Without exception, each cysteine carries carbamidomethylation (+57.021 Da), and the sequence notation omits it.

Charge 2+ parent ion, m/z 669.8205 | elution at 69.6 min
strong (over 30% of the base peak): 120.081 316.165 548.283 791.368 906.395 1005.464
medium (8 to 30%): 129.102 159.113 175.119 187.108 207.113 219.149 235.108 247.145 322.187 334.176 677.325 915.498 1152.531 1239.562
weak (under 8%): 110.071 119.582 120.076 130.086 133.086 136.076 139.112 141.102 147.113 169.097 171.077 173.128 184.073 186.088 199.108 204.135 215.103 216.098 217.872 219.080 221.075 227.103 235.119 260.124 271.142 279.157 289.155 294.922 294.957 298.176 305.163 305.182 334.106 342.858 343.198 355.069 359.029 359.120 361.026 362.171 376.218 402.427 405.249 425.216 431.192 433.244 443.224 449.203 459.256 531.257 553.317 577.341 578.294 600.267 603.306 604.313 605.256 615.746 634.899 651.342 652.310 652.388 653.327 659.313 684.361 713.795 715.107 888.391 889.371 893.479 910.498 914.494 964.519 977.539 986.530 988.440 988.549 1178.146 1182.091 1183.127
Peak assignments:
* 120.081 = imm(F)
* 159.113 = a2
* 169.097 = b2-18
* 175.119 = y1
* 187.108 = b2
* 199.108 = int EP-28
* 207.113 = int SF-28
* 215.103 = int VD
* 219.149 = int FV-28
* 227.103 = int EP
* 235.108 = int SF
* 247.145 = int FV
* 305.163 = y2-17
* 316.165 = b3-18
* 322.187 = y2
* 334.176 = b3
* 359.120 = int DNE
* 362.171 = int FVD
* 405.249 = a4
* 433.244 = b4
* 449.203 = int SFVD
* 531.257 = y4-17
* 548.283 = y4
* 659.313 = y5-18
* 677.325 = y5
* 888.391 = y7-18
* 889.371 = y7-17
* 906.395 = y7
* 988.440 = y8-17
* 1005.464 = y8
* 1152.531 = y9
* 1239.562 = y10
Peptide: VSFVDNEPEFR
Confidence: confident, 99%
Next best: none in contention
Modifications: none
Chemical formula: C60H87N15O20
Calculated mass: 1337.6252 Da
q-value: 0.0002
Precursor neutral mass: 1337.626 Da

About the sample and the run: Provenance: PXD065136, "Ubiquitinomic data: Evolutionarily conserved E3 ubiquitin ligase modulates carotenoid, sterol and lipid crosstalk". Organism(s): Phaffia rhodozyma. The proteins were cleaved with trypsin. The fragmentation method was HCD, and the measurements were made on Q Exactive HF-X.